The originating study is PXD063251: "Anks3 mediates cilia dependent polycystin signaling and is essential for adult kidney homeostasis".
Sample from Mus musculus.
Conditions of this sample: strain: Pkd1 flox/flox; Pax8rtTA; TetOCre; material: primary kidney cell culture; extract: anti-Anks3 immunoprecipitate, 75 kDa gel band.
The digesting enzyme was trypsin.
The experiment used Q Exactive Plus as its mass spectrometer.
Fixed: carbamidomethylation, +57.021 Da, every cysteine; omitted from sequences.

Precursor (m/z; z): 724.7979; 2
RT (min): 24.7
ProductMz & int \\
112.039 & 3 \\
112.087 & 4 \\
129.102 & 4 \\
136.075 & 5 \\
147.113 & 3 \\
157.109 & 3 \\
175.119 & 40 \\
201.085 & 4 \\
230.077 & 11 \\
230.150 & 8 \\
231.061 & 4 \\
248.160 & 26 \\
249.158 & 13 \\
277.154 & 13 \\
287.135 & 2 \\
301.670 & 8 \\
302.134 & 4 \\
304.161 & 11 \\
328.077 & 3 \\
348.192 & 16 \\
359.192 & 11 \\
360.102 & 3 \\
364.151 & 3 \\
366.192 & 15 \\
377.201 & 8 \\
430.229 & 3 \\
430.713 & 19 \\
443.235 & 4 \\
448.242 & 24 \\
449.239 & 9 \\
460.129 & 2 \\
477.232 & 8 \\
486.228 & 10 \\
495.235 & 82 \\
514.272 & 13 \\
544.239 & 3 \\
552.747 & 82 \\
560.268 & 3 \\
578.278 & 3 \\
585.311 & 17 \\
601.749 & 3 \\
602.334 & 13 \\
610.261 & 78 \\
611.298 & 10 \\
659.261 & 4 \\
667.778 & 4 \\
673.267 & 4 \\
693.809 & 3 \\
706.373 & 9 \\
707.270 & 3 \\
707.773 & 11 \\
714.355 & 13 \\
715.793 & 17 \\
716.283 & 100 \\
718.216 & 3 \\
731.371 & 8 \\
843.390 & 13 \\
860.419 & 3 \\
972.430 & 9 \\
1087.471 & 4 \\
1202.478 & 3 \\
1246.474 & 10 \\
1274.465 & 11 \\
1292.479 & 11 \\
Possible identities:
1. NDDDEEEAARER | 99%
Monoisotopic mass: 1447.5811 Da; Intensity explained: 73%; Cleavages seen: 9 of 11; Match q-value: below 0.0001; Organism: Mus musculus; Order taken from the database: A8-R10
Matched peaks:
112.09	immonium R-NH3
157.11	y1-H2O
175.12	y1
201.09	int(EA)
230.08	b2
231.06	int(DD)
287.14	y2-NH3
304.16	y2
328.08	b3-NH3
360.10	int(DDE)
366.19	y6^2
430.71	y7^2
443.24	y3-NH3
460.13	b4
486.23	y8-H2O^2
495.24	y8^2
514.27	y4-NH3
544.24	y9-NH3^2
552.75	y9^2
585.31	y5-NH3
601.75	y10-NH3^2
602.33	y5
610.26	y10^2
659.26	y11-NH3^2
667.78	y11^2
714.36	y6-NH3
715.79	p-H2O^2
716.28	p-NH3^2
718.22	b6
731.37	y6
843.39	y7-NH3
860.42	y7
972.43	y8-NH3
1087.47	y9-NH3
1202.48	y10-NH3
1246.47	a11
1274.47	b11